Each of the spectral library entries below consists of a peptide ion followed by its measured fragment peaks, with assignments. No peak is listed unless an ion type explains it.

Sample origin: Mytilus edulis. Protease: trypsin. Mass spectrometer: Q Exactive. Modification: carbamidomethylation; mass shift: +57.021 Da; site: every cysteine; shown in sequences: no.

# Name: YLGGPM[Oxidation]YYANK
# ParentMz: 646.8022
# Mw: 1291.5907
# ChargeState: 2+
|m/z|int|Annotation|
|---|---|---|
|136.08|100|Y immonium|
|129.10|72|y1-H2O|
|249.16|50|a2|
|952.45|25|y9-CH4SO|
|1016.45|18|y9|
|147.11|16|y1|
|495.25|11|y4|
|261.16|10|y2|
|130.09|9|y1-NH3|
|451.70|8|y7 2+|
|332.19|7|y3|
|658.32|7|y5|
|277.15|7|b2|
|902.40|4|y7|
|359.14|4|internal GGPM[Oxidation]|
|228.13|4|internal LGG|
|638.29|3|p-NH3 2+|
|245.10|3|internal PM[Oxidation]|
|171.11|2|internal LG|
|212.10|2|internal GGP|
|244.13|2|y2-NH3|
|465.18|2|internal GPM[Oxidation]Y|
Estimated probability: 99%

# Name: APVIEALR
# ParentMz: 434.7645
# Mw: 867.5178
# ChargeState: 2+
|m/z|int|Annotation|
|---|---|---|
|601.36|100|y5|
|70.07|99|P immonium|
|700.43|65|y6|
|72.08|55|V immonium|
|169.13|53|internal PV-CO|
|86.10|49|L/I immonium|
|488.28|46|y4|
|169.10|45|b2|
|141.10|43|a2|
|175.12|39|y1|
|197.13|31|internal PV|
|102.05|25|E immonium|
|399.25|20|y7 2+|
|84.04|17|E-H2O immonium|
|185.16|14|internal VI-CO|
|268.17|9|b3|
|797.48|8|y7|
|158.09|5|y1-NH3|
|213.16|4|internal VI|
|427.25|2|internal IEAL|
|201.09|2|internal EA|
|310.21|2|internal PVI|
|112.09|1|R-NH3 immonium|
|359.24|1|y3|
|471.25|1|y4-NH3|
|243.13|1|internal IE|
|301.18|1|y5 2+|
|314.17|1|internal IEA|
|215.14|1|internal IE-CO|
|240.17|1|a3|
Estimated probability: 99%

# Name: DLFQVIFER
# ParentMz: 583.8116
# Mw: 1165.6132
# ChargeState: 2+
|m/z|int|Annotation|
|---|---|---|
|120.08|100|F immonium|
|201.12|80|a2|
|663.38|67|y5|
|564.31|49|y4|
|791.44|46|y6|
|938.51|36|y7|
|229.12|30|b2|
|276.13|29|internal FQ|
|86.10|26|L/I immonium|
|175.12|23|y1|
|774.41|23|y6-NH3|
|451.23|21|y3|
|434.20|10|y3-NH3|
|376.18|7|b3|
|375.20|6|internal FQV|
|387.22|6|y6-H2O 2+|
|304.16|5|y2|
|84.04|5|E-H2O immonium|
|287.13|4|y2-NH3|
|773.43|4|y6-H2O|
|101.07|4|Q immonium|
|228.13|4|internal QV|
|200.14|4|internal QV-CO|
|233.16|3|internal LF-CO|
|547.29|3|y4-NH3|
|88.04|3|a1|
|158.09|3|y1-NH3|
|213.16|3|internal VI|
|603.31|3|b5|
|504.24|3|b4|
|921.48|2|y7-NH3|
|112.09|2|R-NH3 immonium|
|261.16|2|internal LF|
|358.17|2|b3-H2O|
|341.22|1|internal QVI|
|185.16|1|internal VI-CO|
Estimated probability: 99%

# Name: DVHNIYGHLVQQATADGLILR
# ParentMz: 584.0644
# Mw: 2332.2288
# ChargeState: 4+
|m/z|int|Annotation|
|---|---|---|
|571.39|100|y5|
|686.42|94|y6|
|757.46|69|y7|
|401.29|60|y3|
|468.72|58|b8 2+|
|525.26|50|b9 2+|
|858.50|50|y8|
|638.82|47|b11 2+|
|175.12|35|y1|
|574.79|29|b10 2+|
|466.20|27|b4|
|702.85|26|b12 2+|
|352.16|26|b3|
|288.20|25|y2|
|579.29|24|b5|
|936.43|22|b8|
|1148.58|21|b10|
|799.37|14|b7|
|514.37|14|y4|
|1049.52|14|b9|
|271.18|12|y2-NH3|
|187.11|11|a2|
|357.18|10|internal ADGL|
|244.09|9|internal ADG|
|334.15|9|b3-H2O|
|742.35|8|b6|
|694.34|8|b12-NH3 2+|
|286.14|7|internal DGL|
|908.43|7|a8|
|739.44|7|y7-H2O|
|911.52|7|y9-H2O|
|257.12|7|internal QQ|
|252.11|7|internal HN|
|1277.64|7|b11 isotope|
|308.17|6|internal GHL|
|1276.64|6|b11|
|840.49|6|y8-H2O|
|228.13|5|internal NI|
|738.37|5|b13 2+|
|227.17|5|internal LI|
|780.39|5|b14-H2O 2+ isotope|
|284.20|5|internal GLI|
|668.40|3|y6-H2O|
|779.89|3|b14-H2O 2+|
|630.31|3|b11-NH3 2+|
|384.26|3|y3-NH3|
|173.09|3|internal AT|
Estimated probability: 99%

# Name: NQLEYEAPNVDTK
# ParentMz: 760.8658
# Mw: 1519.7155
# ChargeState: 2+
|m/z|int|Annotation|
|---|---|---|
|243.11|100|b2|
|673.35|94|y6|
|226.08|50|b2-NH3|
|356.19|44|b3|
|744.39|39|y7|
|129.10|38|y1-H2O|
|1036.49|37|y9|
|426.20|36|internal PNVD|
|136.08|35|Y immonium|
|1165.53|33|y10|
|1278.62|25|y11|
|147.11|24|y1|
|248.16|23|y2|
|311.17|21|internal PNV|
|873.43|21|y8|
|212.10|20|internal PN|
|363.19|19|y3|
|339.17|14|b3-NH3|
|130.09|14|y1-NH3|
|293.11|10|internal EY|
|485.23|10|b4|
|243.13|9|internal LE|
|855.41|6|y8-H2O|
|189.09|5|internal DT-CO|
|656.33|5|y6-NH3|
|655.34|5|y6-H2O|
|217.08|5|internal DT|
|527.24|5|internal PNVDT|
|265.12|5|internal EY-CO|
|462.26|4|y4|
|726.37|4|y7-H2O|
|338.18|4|b3-H2O|
|1147.52|4|y10-H2O|
|329.14|4|internal NVD|
|364.15|4|internal YEA|
Estimated probability: 99%

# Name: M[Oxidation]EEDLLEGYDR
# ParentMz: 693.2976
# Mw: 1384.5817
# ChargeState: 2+
|m/z|int|Annotation|
|---|---|---|
|752.35|100|y6|
|510.23|90|y4|
|639.27|87|y5|
|980.46|72|y8|
|865.44|69|y7|
|1109.51|68|y9|
|175.12|64|y1|
|249.09|39|a2|
|136.08|39|Y immonium|
|277.08|37|b2|
|521.15|33|b4|
|213.09|21|b2-CH4SO|
|406.13|20|b3|
|259.07|19|b2-H2O|
|1238.55|18|y10|
|342.13|16|b3-CH4SO|
|1091.49|16|y9-H2O|
|621.26|15|y5-H2O|
|457.15|15|b4-CH4SO|
|273.12|13|y2-NH3|
|102.06|11|E immonium|
|661.30|11|p-CH4SO 2+|
|1220.53|11|y10-H2O|
|290.14|9|y2|
|493.20|8|y4-NH3|
|606.24|7|a5|
|453.21|7|y3|
|245.08|6|internal ED|
|962.45|6|y8-H2O|
|358.16|6|internal EDL|
|634.24|6|b5|
|201.12|6|internal DL-CO|
|388.12|5|b3-H2O|
|503.14|5|b4-H2O|
|158.09|5|y1-NH3|
|229.12|3|internal DL|
|243.13|3|internal LE|
|300.15|3|internal LEG|
|622.25|3|y5-NH3|
|735.33|3|y6-NH3|
|215.14|3|internal LE-CO|
|847.43|3|y7-H2O|
Estimated probability: 99%